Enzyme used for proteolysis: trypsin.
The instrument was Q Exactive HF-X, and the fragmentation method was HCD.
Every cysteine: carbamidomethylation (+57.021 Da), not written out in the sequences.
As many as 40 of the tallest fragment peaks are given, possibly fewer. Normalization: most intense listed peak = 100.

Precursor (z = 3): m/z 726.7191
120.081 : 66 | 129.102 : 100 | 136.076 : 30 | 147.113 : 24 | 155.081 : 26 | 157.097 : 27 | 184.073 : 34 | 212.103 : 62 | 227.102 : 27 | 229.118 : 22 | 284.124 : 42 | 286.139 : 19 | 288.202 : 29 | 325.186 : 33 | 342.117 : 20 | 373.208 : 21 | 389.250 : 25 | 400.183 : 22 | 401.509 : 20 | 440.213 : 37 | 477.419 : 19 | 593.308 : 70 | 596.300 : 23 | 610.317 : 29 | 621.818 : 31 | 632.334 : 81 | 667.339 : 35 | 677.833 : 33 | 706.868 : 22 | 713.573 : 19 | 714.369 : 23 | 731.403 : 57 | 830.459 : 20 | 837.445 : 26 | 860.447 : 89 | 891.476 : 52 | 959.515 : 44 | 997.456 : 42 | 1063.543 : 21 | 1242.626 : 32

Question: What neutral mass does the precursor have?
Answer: In daltons, 2177.135, from (m/z − 1.00728) × 3.

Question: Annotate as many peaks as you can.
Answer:
  147.113 y_1
  389.250 y_2
  632.334 y_4
  731.403 y_5
  860.447 y_6
  959.515 y_7
  593.308 y_9^2
  1242.626 y_10
  621.818 y_10^2
  706.868 y_12^2
  157.097 b_2
  596.300 b_6
  714.369 y_5-NH3
  129.102 a_2
  155.081 int. GP
  212.103 int. PN
  227.102 int. PE
  229.118 int. ID
  284.124 int. GPE
  286.139 int. IDG
  325.186 int. PNI
  400.183 int. NIDG
  440.213 int. PNID
  610.317 int. PNIDGI

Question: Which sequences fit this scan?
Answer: GVPNIDGIGLGPEVEVNEK[+114.0429]K
Match confidence: 98%
Other possibilities: none in contention

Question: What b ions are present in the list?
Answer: b2 and b6.